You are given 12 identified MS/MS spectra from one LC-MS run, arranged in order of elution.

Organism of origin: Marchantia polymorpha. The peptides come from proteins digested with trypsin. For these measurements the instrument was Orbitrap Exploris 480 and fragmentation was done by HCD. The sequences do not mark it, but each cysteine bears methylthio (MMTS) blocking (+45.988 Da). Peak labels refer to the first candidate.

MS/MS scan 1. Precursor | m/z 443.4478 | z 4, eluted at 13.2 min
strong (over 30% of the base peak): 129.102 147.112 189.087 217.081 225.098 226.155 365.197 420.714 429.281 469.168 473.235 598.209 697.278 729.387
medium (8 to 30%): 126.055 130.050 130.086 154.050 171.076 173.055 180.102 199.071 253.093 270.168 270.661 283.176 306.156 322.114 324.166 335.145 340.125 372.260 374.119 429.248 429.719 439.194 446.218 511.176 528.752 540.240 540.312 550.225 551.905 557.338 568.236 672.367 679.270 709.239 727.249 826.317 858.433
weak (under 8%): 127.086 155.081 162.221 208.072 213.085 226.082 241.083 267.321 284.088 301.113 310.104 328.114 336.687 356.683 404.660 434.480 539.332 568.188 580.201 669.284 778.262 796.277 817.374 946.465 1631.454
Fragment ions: 127.086 internal GP-CO; 129.102 y1-H2O+; 130.086 y1-NH3+; 147.112 y1+; 155.081 internal GP; 173.055 internal GD; 189.087 internal ES-CO; 199.071 internal ES-H2O; 217.081 internal ES; 225.098 internal SH; 226.155 internal PK; 253.093 internal HD; 270.661 y5-NH3++; 283.176 internal GPK; 301.113 internal GDQ; 306.156 b3-H2O+; 322.114 internal SHD-H2O; 324.166 b3+; 336.687 y6++; 340.125 internal SHD; 356.683 y7-NH3++; 365.197 y7++; 372.260 y3+; 374.119 internal DEE; 404.660 b7-H2O++; 420.714 y8-H2O++; 429.281 y4+; 429.719 y8++; 439.194 b4+; 469.168 internal SHDE; 473.235 y9++; 511.176 internal HDEE; 528.752 y10-H2O++; 540.240 a5+; 540.312 y5-NH3+; 550.225 b5-H2O+; 557.338 y5+; 568.236 b5+; 669.284 a6+; 672.367 y6+; 679.270 b6-H2O+; 697.278 b6+; 729.387 y7+; 826.317 b7+; 858.433 y8+
Suggested sequence: VSHDEEESEGDQGPKK
Probability: 99%
Modifications: none
Error: -4.7 ppm
Explained intensity: 76%
Bond coverage: 12 of 15
Precursor neutral mass: 1769.762 Da

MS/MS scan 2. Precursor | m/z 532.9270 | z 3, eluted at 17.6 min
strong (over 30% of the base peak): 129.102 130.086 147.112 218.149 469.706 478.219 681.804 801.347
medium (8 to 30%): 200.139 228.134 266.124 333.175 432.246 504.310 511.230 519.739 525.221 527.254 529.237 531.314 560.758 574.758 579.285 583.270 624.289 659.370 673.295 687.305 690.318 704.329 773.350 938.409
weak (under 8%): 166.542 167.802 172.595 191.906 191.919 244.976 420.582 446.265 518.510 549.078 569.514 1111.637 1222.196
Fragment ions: 129.102 y1-H2O+; 130.086 y1-NH3+; 147.112 y1+; 200.139 y2-H2O+; 218.149 y2+; 228.134 internal QV; 266.124 internal HQ; 333.175 y3+; 432.246 y4+; 469.706 b9++; 511.230 b5-H2O+; 525.221 b10-NH3++; 527.254 p-NH3+++; 529.237 b5+; 531.314 y5+; 574.758 b11-NH3++; 583.270 b11++; 624.289 b12-NH3++; 659.370 y6+; 681.804 b13-NH3++; 687.305 b7+; 690.318 b13++; 773.350 a8+; 801.347 b8+; 938.409 b9+
Suggested sequence: DRAGESANHQVVDAK
Probability: 99%
Modifications: none
Error: -3.8 ppm
Explained intensity: 76%
Bond coverage: 9 of 14
Precursor neutral mass: 1595.759 Da

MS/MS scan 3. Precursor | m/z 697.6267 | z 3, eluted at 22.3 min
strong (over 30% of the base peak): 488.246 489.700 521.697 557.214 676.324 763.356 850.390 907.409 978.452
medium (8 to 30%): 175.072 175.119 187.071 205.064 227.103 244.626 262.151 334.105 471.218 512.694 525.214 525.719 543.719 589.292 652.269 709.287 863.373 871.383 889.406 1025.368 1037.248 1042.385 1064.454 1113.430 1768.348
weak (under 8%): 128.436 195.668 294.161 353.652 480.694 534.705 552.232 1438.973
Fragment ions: 175.072 internal SS; 175.119 y1+; 187.071 internal GE; 205.064 b2+; 227.103 internal PE; 244.626 y4++; 262.151 y2+; 334.105 b3+; 471.218 y4-NH3+; 488.246 y4+; 512.694 b9-H2O++; 521.697 b9++; 557.214 b10++; 589.292 y5+; 676.324 y6+; 763.356 y7+; 850.390 y8+; 889.406 y9-H2O+; 907.409 y9+; 978.452 y10+; 1025.368 b9-NH3+; 1042.385 b9+; 1113.430 b10+
Suggested sequence: M[Oxidation]GEVNHDQDAAGSSSTPESR
Probability: 99%
Modifications: oxidation on M1
Error: -1.2 ppm
Explained intensity: 77%
Bond coverage: 12 of 19
Precursor neutral mass: 2089.858 Da

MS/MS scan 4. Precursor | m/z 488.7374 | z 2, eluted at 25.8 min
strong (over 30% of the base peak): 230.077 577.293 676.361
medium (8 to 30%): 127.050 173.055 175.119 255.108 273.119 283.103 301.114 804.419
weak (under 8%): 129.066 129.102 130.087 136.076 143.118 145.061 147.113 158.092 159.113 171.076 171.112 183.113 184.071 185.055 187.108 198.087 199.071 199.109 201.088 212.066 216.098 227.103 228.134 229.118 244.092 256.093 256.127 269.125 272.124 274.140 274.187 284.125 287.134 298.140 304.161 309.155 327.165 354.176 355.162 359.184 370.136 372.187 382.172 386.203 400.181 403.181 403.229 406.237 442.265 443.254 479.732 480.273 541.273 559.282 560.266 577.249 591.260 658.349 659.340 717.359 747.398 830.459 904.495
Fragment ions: 129.066 internal GA; 143.118 internal AV-CO; 145.061 a2+; 158.092 y1-NH3+; 159.113 internal VS-CO; 171.112 internal AV; 173.055 b2+; 175.119 y1+; 187.108 internal VS; 212.066 b3-H2O+; 228.134 internal GAV; 229.118 internal VE; 230.077 b3+; 244.092 internal DGA; 256.127 internal VSS-H2O; 273.119 a4+; 274.140 internal VSS; 283.103 b4-H2O+; 287.134 y2-NH3+; 301.114 b4+; 304.161 y2+; 372.187 a5+; 382.172 b5-H2O+; 386.203 y3-NH3+; 400.181 b5+; 403.181 internal SSVE; 403.229 y3+; 479.732 p-H2O++; 559.282 y5-H2O+; 560.266 y5-NH3+; 577.293 y5+; 658.349 y6-H2O+; 659.340 y6-NH3+; 676.361 y6+; 747.398 y7+; 804.419 y8+
Suggested sequence: GDGAVSSVER
Probability: 99%
Modifications: none
Error: -1.9 ppm
Explained intensity: 77%
Bond coverage: 7 of 9
Precursor neutral mass: 975.460 Da

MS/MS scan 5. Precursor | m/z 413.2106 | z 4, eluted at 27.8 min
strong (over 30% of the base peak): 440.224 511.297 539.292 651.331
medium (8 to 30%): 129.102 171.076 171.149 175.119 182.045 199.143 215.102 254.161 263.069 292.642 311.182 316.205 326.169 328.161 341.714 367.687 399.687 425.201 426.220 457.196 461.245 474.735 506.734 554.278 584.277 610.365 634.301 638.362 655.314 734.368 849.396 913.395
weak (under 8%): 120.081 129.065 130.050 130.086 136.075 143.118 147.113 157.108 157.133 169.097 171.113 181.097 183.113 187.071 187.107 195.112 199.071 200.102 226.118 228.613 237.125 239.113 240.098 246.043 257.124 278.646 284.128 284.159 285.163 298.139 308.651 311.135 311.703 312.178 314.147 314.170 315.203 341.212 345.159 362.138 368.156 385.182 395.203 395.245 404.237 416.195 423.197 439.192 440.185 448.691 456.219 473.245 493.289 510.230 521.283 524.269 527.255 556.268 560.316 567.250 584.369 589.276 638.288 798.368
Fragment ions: 157.108 y1-H2O+; 171.149 internal VV-CO; 175.119 y1+; 187.071 internal GE; 187.107 internal VD-CO; 199.143 internal VV; 215.102 internal VD; 226.118 internal PQ; 254.161 b2+; 263.069 internal DM[Oxidation]; 311.182 b3+; 312.178 y2+; 314.170 internal VVD; 326.169 y5++; 362.138 internal VDM[Oxidation]; 367.687 y6-CH4SO++; 399.687 y6++; 423.197 b4-NH3+; 425.201 y7-CH4SO++; 426.220 y3+; 440.224 b4+; 448.691 y7-NH3++; 457.196 y7++; 474.735 y8-CH4SO++; 506.734 y8++; 511.297 a5+; 521.283 b5-H2O+; 524.269 y9-CH4SO++; 539.292 b5+; 554.278 y4+; 556.268 y9++; 610.365 a6+; 634.301 y5-NH3+; 638.362 b6+; 651.331 y5+; 734.368 y6-CH4SO+; 798.368 y6+; 849.396 y7-CH4SO+; 913.395 y7+
Suggested sequence: RPGEVVVDM[Oxidation]PQNHR
Probability: 99%
Modifications: oxidation on M9
Error: +1.8 ppm
Explained intensity: 65%
Bond coverage: 12 of 13
Precursor neutral mass: 1648.813 Da

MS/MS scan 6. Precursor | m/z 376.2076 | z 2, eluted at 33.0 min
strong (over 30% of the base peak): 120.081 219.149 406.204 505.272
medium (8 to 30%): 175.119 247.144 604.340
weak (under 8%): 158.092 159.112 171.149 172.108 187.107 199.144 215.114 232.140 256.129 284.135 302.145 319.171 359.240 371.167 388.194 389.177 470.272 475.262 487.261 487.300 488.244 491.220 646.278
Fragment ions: 120.081 F immonium; 158.092 y1-NH3+; 159.112 internal VS-CO; 171.149 internal VV-CO; 175.119 y1+; 187.107 internal VS; 199.144 internal VV; 215.114 y2-NH3+; 219.149 a2+; 232.140 y2+; 247.144 b2+; 302.145 y3-NH3+; 319.171 y3+; 388.194 y4-H2O+; 389.177 y4-NH3+; 406.204 y4+; 487.261 y5-H2O+; 488.244 y5-NH3+; 505.272 y5+; 604.340 y6+
Suggested sequence: FVVSSGR
Probability: 99%
Modifications: none
Error: -2.4 ppm
Explained intensity: 97%
Bond coverage: 6 of 6
Precursor neutral mass: 750.401 Da

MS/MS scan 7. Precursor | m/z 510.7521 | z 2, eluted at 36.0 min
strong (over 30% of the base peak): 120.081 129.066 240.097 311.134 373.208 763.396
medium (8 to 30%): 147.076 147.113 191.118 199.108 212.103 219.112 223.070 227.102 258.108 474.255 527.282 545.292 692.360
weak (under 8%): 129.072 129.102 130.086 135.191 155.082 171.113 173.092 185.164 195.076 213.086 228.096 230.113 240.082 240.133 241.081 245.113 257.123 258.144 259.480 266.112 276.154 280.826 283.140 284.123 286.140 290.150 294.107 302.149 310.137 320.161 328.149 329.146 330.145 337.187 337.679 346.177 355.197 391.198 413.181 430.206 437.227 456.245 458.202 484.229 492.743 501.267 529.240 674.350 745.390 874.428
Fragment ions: 120.081 F immonium; 129.102 y1-H2O+; 130.086 y1-NH3+; 147.113 y1+; 155.082 internal AT-H2O; 171.113 internal TP-CO; 173.092 internal AT; 191.118 internal AF-CO; 199.108 internal TP; 219.112 internal AF; 227.102 internal PE; 230.113 a2+; 240.097 b2-H2O+; 241.081 b2-NH3+; 258.108 b2+; 258.144 y2-H2O+; 276.154 y2+; 290.150 internal AFA; 302.149 internal FAT-H2O; 310.137 internal TPE-H2O; 311.134 b3-H2O+; 320.161 internal FAT; 328.149 internal TPE; 329.146 b3+; 337.679 y6-H2O++; 355.197 y3-H2O+; 373.208 y3+; 391.198 internal AFAT; 437.227 y8-H2O++; 456.245 y4-H2O+; 458.202 b4-H2O+; 474.255 y4+; 527.282 y5-H2O+; 529.240 b5-H2O+; 545.292 y5+; 674.350 y6-H2O+; 692.360 y6+; 745.390 y7-H2O+; 763.396 y7+; 874.428 y8-NH3+
Suggested sequence: EQAFATPEK
Probability: 99%
Modifications: none
Error: -2.7 ppm
Explained intensity: 80%
Bond coverage: 7 of 8
Precursor neutral mass: 1019.490 Da

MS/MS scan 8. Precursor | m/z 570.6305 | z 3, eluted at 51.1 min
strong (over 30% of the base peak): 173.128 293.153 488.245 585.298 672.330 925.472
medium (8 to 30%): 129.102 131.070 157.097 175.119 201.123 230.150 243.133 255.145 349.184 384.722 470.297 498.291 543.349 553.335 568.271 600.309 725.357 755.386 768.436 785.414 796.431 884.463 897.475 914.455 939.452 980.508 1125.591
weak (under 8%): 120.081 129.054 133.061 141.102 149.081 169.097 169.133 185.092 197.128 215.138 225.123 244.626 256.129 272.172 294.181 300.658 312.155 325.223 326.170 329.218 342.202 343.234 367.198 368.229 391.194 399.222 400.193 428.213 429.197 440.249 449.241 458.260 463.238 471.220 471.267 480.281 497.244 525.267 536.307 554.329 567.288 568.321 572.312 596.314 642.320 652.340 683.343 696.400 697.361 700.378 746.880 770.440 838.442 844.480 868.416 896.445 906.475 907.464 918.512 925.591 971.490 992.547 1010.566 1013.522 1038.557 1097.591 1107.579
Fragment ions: 157.097 internal SP-CO; 169.133 internal PV-CO; 173.128 a2+; 175.119 y1+; 185.092 internal SP; 197.128 internal PV; 201.123 b2+; 215.138 internal EL-CO; 225.123 internal EL-H2O; 243.133 internal EL; 244.626 y4++; 293.153 y5++; 300.658 b5++; 326.170 internal EPV; 342.202 internal VEL; 349.184 b6++; 391.194 y3+; 400.193 internal NRE; 463.238 b8++; 471.220 y4-NH3+; 471.267 b4+; 488.245 y4+; 497.244 internal NREP; 567.288 y5-H2O+; 568.271 y5-NH3+; 572.312 a5+; 585.298 y5+; 600.309 b5+; 672.330 y6+; 697.361 b6+; 755.386 y13++; 768.436 a7+; 785.414 y7+; 796.431 b7+; 896.445 y8-H2O+; 897.475 a8+; 907.464 b8-H2O+; 914.455 y8+; 925.472 b8+; 1010.566 a9+; 1013.522 y9+; 1038.557 b9+; 1097.591 a10+; 1107.579 b10-H2O+; 1125.591 b10+
Suggested sequence: SINREPVELSPPSER
Probability: 99%
Modifications: none
Error: -2.8 ppm
Explained intensity: 71%
Bond coverage: 11 of 14
Precursor neutral mass: 1708.870 Da

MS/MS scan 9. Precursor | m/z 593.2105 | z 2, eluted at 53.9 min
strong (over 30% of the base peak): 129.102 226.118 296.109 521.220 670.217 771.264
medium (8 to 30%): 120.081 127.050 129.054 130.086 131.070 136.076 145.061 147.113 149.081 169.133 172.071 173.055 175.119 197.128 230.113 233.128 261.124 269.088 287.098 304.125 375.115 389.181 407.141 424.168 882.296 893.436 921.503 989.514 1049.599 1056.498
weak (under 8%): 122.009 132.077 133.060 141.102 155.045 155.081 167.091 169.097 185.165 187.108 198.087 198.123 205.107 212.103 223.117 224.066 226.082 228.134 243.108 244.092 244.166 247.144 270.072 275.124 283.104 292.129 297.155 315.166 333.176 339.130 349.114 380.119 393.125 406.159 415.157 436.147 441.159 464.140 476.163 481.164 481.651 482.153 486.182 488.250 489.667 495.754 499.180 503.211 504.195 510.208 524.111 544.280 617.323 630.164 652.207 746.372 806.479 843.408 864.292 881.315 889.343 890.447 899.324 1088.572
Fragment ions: 129.102 y1-H2O+; 130.086 y1-NH3+; 145.061 a2+; 147.113 y1+; 155.045 b2-H2O+; 173.055 b2+; 269.088 b3-H2O+; 270.072 b3-NH3+; 287.098 b3+; 296.109 y2+; 375.115 internal CPQ; 406.159 y3-H2O+; 407.141 y3-NH3+; 415.157 b4+; 424.168 y3+; 441.159 y7-H2O++; 476.163 internal QTCP; 499.180 b5-NH3+; 503.211 y4-H2O+; 504.195 y4-NH3+; 521.220 y4+; 524.111 internal CPQC; 670.217 y5+; 771.264 y6+; 881.315 y7-H2O+; 882.296 y7-NH3+; 899.324 y7+
Suggested sequence: DGNQTCPQCK
Probability: 99%
Modifications: only the fixed ones
Error: -1.5 ppm
Explained intensity: 46%
Bond coverage: 8 of 9
Precursor neutral mass: 1184.406 Da

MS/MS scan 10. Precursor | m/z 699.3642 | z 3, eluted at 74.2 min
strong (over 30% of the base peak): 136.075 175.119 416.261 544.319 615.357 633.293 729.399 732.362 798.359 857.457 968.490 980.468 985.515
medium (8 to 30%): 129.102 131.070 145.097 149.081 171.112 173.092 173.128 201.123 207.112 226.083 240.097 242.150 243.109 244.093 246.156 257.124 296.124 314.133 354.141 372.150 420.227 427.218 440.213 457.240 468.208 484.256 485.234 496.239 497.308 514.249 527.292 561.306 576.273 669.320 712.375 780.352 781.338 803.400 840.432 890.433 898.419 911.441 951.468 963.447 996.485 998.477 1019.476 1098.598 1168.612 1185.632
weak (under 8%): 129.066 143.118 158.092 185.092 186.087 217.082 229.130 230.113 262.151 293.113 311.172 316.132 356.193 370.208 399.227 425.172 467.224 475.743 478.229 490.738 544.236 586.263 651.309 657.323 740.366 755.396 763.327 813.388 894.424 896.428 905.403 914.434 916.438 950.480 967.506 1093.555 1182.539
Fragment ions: 129.066 internal GA; 143.118 a2+; 158.092 y1-NH3+; 171.112 b2+; 173.128 internal LS-CO; 175.119 y1+; 185.092 internal PS; 186.087 internal AN; 201.123 internal LS; 217.082 internal SE; 226.083 internal NE-H2O; 229.130 y2-NH3+; 242.150 b3+; 243.109 internal QN; 244.093 internal NE; 246.156 y2+; 257.124 internal QQ; 296.124 internal EPS-H2O; 314.133 internal EPS; 356.193 b4+; 370.208 internal IQQ; 372.150 internal GANE; 416.261 y4+; 427.218 internal PSEL; 457.240 a5+; 467.224 b5-H2O+; 468.208 b5-NH3+; 485.234 b5+; 514.249 internal PSELS; 527.292 y5-NH3+; 544.319 y5+; 615.357 y6+; 651.309 b7-H2O+; 669.320 b7+; 712.375 y7-NH3+; 729.399 y7+; 780.352 b8-H2O+; 781.338 b8-NH3+; 798.359 b8+; 840.432 y8-NH3+; 857.457 y8+; 894.424 b9-NH3+; 911.441 b9+; 968.490 y9-NH3+; 980.468 b10-H2O+; 985.515 y9+; 998.477 b10+; 1093.555 b11-H2O+; 1098.598 y10+; 1168.612 y11-NH3+; 1185.632 y11+
Suggested sequence: IGANEPSELSIQQNAQGLAR
Probability: 99%
Modifications: none
Error: +2.4 ppm
Explained intensity: 64%
Bond coverage: 16 of 19
Precursor neutral mass: 2095.071 Da

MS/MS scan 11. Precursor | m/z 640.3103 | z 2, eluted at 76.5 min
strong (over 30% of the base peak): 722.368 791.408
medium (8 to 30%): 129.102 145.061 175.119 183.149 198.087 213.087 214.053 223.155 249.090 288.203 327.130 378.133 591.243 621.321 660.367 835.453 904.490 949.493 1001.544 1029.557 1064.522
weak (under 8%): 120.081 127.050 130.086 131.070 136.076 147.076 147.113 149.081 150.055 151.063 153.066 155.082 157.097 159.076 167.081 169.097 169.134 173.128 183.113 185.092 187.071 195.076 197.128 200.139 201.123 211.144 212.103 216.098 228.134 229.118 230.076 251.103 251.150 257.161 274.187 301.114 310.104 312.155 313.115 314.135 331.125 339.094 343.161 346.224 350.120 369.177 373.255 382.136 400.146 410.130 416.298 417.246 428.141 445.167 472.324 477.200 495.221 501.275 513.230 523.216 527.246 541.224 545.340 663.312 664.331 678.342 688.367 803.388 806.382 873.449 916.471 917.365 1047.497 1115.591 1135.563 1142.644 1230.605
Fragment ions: 127.050 b2-H2O+; 145.061 b2+; 175.119 y1+; 198.087 b3-H2O+; 216.098 b3+; 257.161 y2-NH3+; 274.187 y2+; 301.114 internal ADN; 313.115 b4-H2O+; 331.125 b4+; 343.161 internal DNI; 350.120 internal TCV; 373.255 y3+; 428.141 b5-NH3+; 445.167 b5+; 472.324 y4+; 541.224 b6-NH3+; 621.321 y5+; 722.368 y6+; 835.453 y7+; 949.493 y8+; 1047.497 y9-NH3+; 1064.522 y9+; 1135.563 y10+
Suggested sequence: GSADNITCVVVR
Probability: 99%
Modifications: only the fixed ones
Error: +0.0 ppm
Explained intensity: 38%
Bond coverage: 10 of 11
Precursor neutral mass: 1278.606 Da

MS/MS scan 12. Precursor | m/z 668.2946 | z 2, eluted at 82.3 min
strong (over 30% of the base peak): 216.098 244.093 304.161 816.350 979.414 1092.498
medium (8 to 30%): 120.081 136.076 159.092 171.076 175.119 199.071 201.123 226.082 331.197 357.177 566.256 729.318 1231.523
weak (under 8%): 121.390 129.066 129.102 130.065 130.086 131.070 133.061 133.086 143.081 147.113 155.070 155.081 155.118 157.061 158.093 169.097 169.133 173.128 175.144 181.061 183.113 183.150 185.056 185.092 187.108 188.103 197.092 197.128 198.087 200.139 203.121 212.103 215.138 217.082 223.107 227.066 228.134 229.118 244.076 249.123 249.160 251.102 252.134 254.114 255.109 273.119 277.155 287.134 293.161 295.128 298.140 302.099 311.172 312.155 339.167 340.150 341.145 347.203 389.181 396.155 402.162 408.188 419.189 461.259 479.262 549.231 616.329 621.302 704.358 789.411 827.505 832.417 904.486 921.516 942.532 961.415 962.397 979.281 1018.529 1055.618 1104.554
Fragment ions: 120.081 F immonium; 136.076 Y immonium; 158.093 y1-NH3+; 175.119 y1+; 216.098 a2+; 223.107 internal YS-CO; 226.082 b2-H2O+; 227.066 b2-NH3+; 244.093 b2+; 249.160 internal IY-CO; 251.102 internal YS; 277.155 internal IY; 287.134 y2-NH3+; 304.161 y2+; 339.167 b3-H2O+; 340.150 b3-NH3+; 357.177 b3+; 402.162 y3-NH3+; 419.189 y3+; 549.231 y4-NH3+; 566.256 y4+; 729.318 y5+; 816.350 y6+; 962.397 y7-NH3+; 979.414 y7+; 1092.498 y8+
Suggested sequence: NEIYSYFDER
Probability: 99%
Modifications: none
Error: -2.4 ppm
Explained intensity: 65%
Bond coverage: 8 of 9
Precursor neutral mass: 1334.575 Da